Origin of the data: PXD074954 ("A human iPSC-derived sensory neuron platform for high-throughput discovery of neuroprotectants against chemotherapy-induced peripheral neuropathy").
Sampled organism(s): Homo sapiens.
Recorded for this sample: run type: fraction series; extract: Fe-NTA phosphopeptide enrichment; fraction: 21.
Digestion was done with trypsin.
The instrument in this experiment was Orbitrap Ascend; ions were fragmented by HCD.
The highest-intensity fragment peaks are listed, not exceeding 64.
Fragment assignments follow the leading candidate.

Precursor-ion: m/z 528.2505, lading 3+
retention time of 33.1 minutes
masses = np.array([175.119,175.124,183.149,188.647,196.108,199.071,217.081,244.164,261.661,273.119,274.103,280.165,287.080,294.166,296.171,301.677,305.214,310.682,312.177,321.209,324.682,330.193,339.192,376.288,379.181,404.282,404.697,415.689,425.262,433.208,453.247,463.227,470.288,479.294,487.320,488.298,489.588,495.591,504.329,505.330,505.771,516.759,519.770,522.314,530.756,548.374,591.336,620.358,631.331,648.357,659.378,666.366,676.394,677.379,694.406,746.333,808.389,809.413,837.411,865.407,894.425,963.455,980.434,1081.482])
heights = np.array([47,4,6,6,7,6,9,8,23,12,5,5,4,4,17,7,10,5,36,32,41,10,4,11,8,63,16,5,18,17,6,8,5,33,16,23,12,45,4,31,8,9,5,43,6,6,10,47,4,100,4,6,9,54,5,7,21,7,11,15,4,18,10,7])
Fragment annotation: y1 +R = 175.119, y2 +H = 312.177, y3 +L = 425.262, y4 +P = 522.314, y4++ = 261.661, y6 +GS[Phospho] = 746.333, b1 +[TMTpro]-V = 404.282, b2 +T = 505.330, b3 +D = 620.358, b4 +G = 677.379, b5 +C[Carbamidomethyl] = 837.411, b6 +G = 894.425, y2-H2O = 294.166, y5-H3PO4 = 591.336, y5-H3PO4++ = 296.171, y6-H3PO4 = 648.357, y6-H3PO4++ = 324.682, y7-H3PO4 = 808.389, y7-H3PO4++ = 404.697, y8-H3PO4 = 865.407, y8-H3PO4++ = 433.208, y9-H3PO4 = 980.434, y10-H3PO4 = 1081.482, b2-H2O = 487.320, b7-H3PO4 = 963.455, a1 = 376.288, a5 = 809.413, precursor-H3PO4+++ = 495.591, int TD-H2O = 199.071, int TD = 217.081, int TDG = 274.103, tag ion = 305.214
Hits:
* [TMTpro]-VTDGC[Carbamidomethyl]GS[Phospho]PLHR, 0.99
Modifications: a TMTpro tag on the N-terminus, carbamidomethylation on C5 and phosphorylation on S7
Monoisotopic mass: 1581.7295 Da
Precursor error: +0.1 ppm
Precursor neutral mass: 1581.730 Da
Residues the ladder does not order: none